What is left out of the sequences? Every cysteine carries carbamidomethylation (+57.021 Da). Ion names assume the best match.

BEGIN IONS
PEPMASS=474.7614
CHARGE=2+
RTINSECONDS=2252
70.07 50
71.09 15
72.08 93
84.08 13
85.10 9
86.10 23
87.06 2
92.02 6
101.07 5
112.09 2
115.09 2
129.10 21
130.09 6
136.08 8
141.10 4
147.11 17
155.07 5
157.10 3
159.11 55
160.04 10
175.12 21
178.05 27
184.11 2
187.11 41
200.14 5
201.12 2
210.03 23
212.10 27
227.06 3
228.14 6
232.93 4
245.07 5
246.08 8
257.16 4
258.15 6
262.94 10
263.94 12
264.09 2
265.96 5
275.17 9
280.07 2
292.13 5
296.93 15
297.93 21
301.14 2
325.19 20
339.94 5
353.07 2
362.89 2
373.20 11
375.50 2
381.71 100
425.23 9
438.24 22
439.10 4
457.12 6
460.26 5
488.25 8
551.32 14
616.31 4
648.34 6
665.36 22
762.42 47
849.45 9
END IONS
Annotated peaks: 147.11 (y(1) +K), 275.17 (y(2) +Q), 438.24 (y(3) +Y), 551.32 (y(4) +I), 665.36 (y(5) +N), 762.42 (y(6) +P), 381.71 (y(6)²⁺), 849.45 (y(7) +S), 425.23 (y(7)²⁺), 187.11 (b(2) +VS), 129.10 (y(1)-H2O), 130.09 (y(1)-NH3), 257.16 (y(2)-H2O), 258.15 (y(2)-NH3), 648.34 (y(5)-NH3), 373.20 (y(6)-NH3²⁺), 159.11 (a(2)), 184.11 (internal PN-CO), 200.14 (internal NI-CO), 212.10 (internal PN), 228.14 (internal NI), 292.13 (internal YQ), 325.19 (internal PNI), 488.25 (internal PNIY), 616.31 (internal PNIYQ), 70.07 (immonium P), 72.08 (immonium V), 84.08 (immonium K-NH3), 86.10 (immonium L/I), 87.06 (immonium N), 101.07 (immonium Q), 136.08 (immonium Y)
Peptide matches:
1. VSPNIYQK: almost certain
Molecular formula: C43H69N11O13
Calculated monoisotopic mass: 947.5076 Da
Precursor error: +0.6 ppm
Neutral mass: 947.508 Da
Order not fixed by the main ion series: none

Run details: The peptides result from digestion with trypsin. Spectra were acquired on Q Exactive.